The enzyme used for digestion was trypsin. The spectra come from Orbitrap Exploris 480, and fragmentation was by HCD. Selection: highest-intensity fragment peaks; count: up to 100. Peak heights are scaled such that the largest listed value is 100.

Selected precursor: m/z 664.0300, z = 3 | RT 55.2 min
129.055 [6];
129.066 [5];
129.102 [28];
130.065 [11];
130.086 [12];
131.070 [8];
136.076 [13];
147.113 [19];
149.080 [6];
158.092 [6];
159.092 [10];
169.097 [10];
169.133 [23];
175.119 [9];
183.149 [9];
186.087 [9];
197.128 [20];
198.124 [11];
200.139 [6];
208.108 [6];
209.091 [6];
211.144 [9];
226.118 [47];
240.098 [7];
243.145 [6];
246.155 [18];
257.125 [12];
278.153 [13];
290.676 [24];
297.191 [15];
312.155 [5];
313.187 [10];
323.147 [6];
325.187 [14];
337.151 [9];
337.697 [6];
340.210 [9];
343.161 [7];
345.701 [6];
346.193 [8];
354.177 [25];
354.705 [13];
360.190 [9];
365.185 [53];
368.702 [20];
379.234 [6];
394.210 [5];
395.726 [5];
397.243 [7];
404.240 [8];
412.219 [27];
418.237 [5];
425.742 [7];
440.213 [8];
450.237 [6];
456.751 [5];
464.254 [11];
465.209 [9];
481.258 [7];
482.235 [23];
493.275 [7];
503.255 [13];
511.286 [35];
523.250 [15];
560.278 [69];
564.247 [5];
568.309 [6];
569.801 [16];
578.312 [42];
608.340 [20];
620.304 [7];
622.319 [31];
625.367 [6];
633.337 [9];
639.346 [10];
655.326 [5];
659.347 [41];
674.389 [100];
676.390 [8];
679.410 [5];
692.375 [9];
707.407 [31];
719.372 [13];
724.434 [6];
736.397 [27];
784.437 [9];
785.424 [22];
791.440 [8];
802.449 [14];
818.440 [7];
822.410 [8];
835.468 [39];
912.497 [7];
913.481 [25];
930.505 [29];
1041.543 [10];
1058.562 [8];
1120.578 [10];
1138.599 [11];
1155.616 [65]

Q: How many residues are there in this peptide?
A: 18 residues long.

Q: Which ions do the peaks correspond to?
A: 147.113 = y1, 278.153 = y2, 365.185 = y3, 464.254 = y4, 674.389 = y6, 337.697 = y6(2+), 802.449 = y7, 930.505 = y8, 1058.562 = y9, 1155.616 = y10, 578.312 = y10(2+), 197.128 = b2, 511.286 = b5, 608.340 = b6, 707.407 = b7, 835.468 = b8, 418.237 = b8(2+), 129.102 = y1-H2O, 130.086 = y1-NH3, 784.437 = y7-H2O, 785.424 = y7-NH3, 912.497 = y8-H2O, 913.481 = y8-NH3, 456.751 = y8-H2O(2+), 1041.543 = y9-NH3, 1138.599 = y10-NH3, 569.801 = y10-NH3(2+), 633.337 = y11-H2O(2+), 379.234 = b4-NH3, 493.275 = b5-H2O, 818.440 = b8-NH3, 169.133 = a2, 679.410 = a7, 169.097 = internal PA, 183.149 = internal PL-CO, 198.124 = internal QP-CO, 200.139 = internal AK, 211.144 = internal PL, 226.118 = internal QP, 257.125 = internal QQ, 297.191 = internal PAK, 312.155 = internal DPV, 325.187 = internal PVQ, 354.177 = internal QPQ, 397.243 = internal PLVS, 412.219 = internal PAKD, 440.213 = internal DPVQ, 482.235 = internal QPQQ, 692.375 = internal PQQQPL

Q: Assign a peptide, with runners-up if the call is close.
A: VPAKDPVQPQQQPLVSMK
Match confidence: near certain, 99%

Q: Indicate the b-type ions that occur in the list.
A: b2, b5, b6, b7 and b8.

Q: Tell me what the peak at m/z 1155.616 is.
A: The peak at m/z 1155.616 belongs to y10, i.e. the last 10 residues (PQQQPLVSMK), charge 1+.